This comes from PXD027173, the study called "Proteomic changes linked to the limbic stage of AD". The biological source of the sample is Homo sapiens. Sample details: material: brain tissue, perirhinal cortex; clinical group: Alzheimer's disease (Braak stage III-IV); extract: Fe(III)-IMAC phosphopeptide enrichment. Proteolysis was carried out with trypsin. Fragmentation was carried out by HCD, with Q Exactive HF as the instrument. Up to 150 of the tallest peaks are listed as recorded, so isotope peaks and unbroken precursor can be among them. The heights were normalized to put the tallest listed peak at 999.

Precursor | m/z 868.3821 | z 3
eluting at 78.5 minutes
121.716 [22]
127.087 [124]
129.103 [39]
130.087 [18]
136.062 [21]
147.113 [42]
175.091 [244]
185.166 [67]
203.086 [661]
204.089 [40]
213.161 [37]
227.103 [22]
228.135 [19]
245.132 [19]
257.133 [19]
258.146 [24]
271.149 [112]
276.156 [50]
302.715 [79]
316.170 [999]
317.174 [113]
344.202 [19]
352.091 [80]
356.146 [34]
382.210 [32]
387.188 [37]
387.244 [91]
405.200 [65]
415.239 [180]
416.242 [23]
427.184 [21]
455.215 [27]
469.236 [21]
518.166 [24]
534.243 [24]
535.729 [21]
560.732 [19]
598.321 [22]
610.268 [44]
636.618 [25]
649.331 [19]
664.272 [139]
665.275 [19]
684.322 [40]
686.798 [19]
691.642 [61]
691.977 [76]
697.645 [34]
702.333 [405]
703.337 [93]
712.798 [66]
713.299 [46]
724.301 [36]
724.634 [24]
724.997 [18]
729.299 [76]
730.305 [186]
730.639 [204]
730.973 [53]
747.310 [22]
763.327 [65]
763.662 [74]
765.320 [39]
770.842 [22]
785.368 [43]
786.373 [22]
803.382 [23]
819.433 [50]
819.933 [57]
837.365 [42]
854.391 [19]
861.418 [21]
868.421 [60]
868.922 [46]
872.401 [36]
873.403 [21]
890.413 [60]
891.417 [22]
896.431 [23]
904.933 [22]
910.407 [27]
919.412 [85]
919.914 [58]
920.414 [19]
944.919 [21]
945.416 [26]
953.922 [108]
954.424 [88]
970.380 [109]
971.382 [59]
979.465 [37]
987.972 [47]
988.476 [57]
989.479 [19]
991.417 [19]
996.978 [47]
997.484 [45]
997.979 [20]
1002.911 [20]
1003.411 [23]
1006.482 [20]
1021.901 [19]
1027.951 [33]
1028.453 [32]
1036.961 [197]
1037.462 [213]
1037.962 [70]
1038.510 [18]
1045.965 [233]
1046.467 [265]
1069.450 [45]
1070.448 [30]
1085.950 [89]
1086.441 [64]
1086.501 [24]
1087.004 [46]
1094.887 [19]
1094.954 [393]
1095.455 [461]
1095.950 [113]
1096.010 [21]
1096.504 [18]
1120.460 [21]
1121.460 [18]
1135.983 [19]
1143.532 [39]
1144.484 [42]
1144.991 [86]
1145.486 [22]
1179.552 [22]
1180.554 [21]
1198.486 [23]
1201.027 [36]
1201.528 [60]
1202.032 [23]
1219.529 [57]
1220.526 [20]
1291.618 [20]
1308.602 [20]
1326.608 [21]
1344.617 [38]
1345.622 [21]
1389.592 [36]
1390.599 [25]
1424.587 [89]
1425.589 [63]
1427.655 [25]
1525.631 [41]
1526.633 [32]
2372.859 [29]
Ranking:
1. AMIVPSS[Phospho]PSKTPEEVS[Phospho]TPAEEEK [0.75]
2. AMIVPSS[Phospho]PSKTPEEVST[Phospho]PAEEEK [0.15]
These differ only in where the modification sits.
Protein: Ankyrin-2 (ANK2, Q01484); Protein positions: 3787-3809; Taxon: Homo sapiens; Precursor neutral mass: 2602.124 Da
Assigned peaks (best match): 129.103: y1-H2O, 130.087: y1-NH3, 147.113: y1, 175.091: a2, 185.166: IV-CO internal, 203.086: b2, 204.089: b2 isotope, 213.161: IV internal, 227.103: PE internal, 245.132: MI internal, 258.146: y2-H2O, 276.156: y2, 316.170: b3, 317.174: b3 isotope, 344.202: MIV internal, 352.091: PSS[Phospho] internal, 356.146: PEE internal, 387.188: y3-H2O, 387.244: a4, 405.200: y3, 415.239: b4, 416.242: b4 isotope, 427.184: PAEE internal, 455.215: PEEV internal, 534.243: y4, 664.272: y11++, 684.322: y6-H2O, 702.333: y6, 703.337: y6 isotope, 712.798: y12++, 713.299: y12++ isotope, 763.327: y13++, 785.368: y7-H2O, 786.373: y7-H2O isotope, 803.382: y7, 872.401: y8-H3PO4, 873.403: y8-H3PO4 isotope, 910.407: y16-H2O++, 919.412: y16++, 919.914: y16++ isotope, 920.414: y16++ 2nd isotope, 953.922: y17-H3PO4++, 954.424: y17-H3PO4++ isotope, 970.380: y8, 971.382: y8 isotope, 991.417: b18-NH3++, 1002.911: y17++, 1003.411: y17++ isotope, 1045.965: y19-H3PO4++, 1046.467: y19-H3PO4++ isotope, 1069.450: y9, 1070.448: y9 isotope, 1085.950: y19-H2O++, 1094.954: y19++, 1095.455: y19++ isotope, 1095.950: y19++ 2nd isotope, 1144.484: y20++, 1144.991: y20++ isotope, 1145.486: y20++ 2nd isotope, 1179.552: b11, 1180.554: b11 isotope, 1198.486: y10, 1201.027: y21++, 1201.528: y21++ isotope, 1202.032: y21++ 2nd isotope, 1326.608: y12-H3PO4, 1424.587: y12, 1425.589: y12 isotope, 1427.655: y13-H3PO4, 1525.631: y13, 1526.633: y13 isotope